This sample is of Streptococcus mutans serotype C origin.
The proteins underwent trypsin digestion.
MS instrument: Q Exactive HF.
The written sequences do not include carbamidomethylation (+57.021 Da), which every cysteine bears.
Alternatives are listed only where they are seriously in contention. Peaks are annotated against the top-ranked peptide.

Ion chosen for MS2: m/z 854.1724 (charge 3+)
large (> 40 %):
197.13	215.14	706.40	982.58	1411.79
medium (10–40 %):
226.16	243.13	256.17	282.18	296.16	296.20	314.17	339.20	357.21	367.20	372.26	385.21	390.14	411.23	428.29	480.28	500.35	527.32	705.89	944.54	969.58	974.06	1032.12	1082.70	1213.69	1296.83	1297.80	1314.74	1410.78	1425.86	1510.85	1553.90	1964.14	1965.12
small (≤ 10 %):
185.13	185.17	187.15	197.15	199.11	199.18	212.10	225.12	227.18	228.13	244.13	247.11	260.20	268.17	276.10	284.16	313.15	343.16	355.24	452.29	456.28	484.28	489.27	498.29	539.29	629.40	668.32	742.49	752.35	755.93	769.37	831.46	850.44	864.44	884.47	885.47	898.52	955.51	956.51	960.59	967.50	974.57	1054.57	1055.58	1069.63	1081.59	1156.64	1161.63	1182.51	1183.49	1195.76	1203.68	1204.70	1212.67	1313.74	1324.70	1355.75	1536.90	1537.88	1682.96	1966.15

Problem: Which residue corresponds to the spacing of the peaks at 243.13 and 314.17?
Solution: Measured gap 71.04 versus residue mass 71.04: a match to alanine (A).

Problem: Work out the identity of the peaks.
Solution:
372.26 → y3
500.35 → y4
629.40 → y5
742.49 → y6
428.29 → y7++
1082.70 → y9
1195.76 → y10
1296.83 → y11
1425.86 → y12
1553.90 → y13
1682.96 → y14
898.52 → y15++
1964.14 → y17
982.58 → y17++
1032.12 → y18++
243.13 → b2
314.17 → b3
385.21 → b4
498.29 → b5
355.24 → y3-NH3
1536.90 → y13-NH3
974.06 → y17-NH3++
225.12 → b2-H2O
296.16 → b3-H2O
367.20 → b4-H2O
480.28 → b5-H2O
215.14 → a2
357.21 → a4
256.17 → internal IAA
268.17 → internal VPA
282.18 → internal PAL
539.29 → internal PALEQ
668.32 → internal PALEQE

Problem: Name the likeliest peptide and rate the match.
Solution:
  EIAAIVPALEQETILNLLEKPKK (prob. 0.99)
Apparently also in the isolation window: DNTKGDKTEYSFDSGSTNLPSQVLSAALNLDK, 4+, precursor 854.67. Ions: y4 489.27, y8 831.46, y9 944.54, y13 1355.75